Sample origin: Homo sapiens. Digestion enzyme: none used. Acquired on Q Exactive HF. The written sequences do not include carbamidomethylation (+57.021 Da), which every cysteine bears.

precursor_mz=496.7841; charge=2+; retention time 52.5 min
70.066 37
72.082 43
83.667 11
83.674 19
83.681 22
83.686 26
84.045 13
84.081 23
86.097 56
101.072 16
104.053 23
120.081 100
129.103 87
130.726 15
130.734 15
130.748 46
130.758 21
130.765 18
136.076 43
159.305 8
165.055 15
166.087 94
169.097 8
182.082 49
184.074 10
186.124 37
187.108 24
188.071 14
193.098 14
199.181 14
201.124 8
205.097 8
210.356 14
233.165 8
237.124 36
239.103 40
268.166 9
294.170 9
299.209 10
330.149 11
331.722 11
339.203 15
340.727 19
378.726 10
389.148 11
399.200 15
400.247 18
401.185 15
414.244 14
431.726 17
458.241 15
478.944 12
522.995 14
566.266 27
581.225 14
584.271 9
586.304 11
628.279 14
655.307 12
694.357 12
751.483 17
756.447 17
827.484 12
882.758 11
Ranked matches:
1) GKLKPTMAF | high
Mods: none
Monoisotopic mass: 991.5525 Da
Backbone bonds with an ion: 5 of 8
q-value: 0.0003
Neutral mass: 991.554 Da
Assignments:
immonium P: 70.066
immonium K-NH3: 84.081
immonium L/I: 86.097
immonium M: 104.053
immonium F: 120.081
y1: 166.087
b2-NH3: 169.097
b2: 186.124
y2: 237.124
b3: 299.209
internal-PTM: 330.149
b7^2: 378.726
internal-PTMA: 401.185
b8^2: 414.244
internal-KPTM: 458.241
y5: 566.266
y6: 694.357
b7: 756.447
b8: 827.484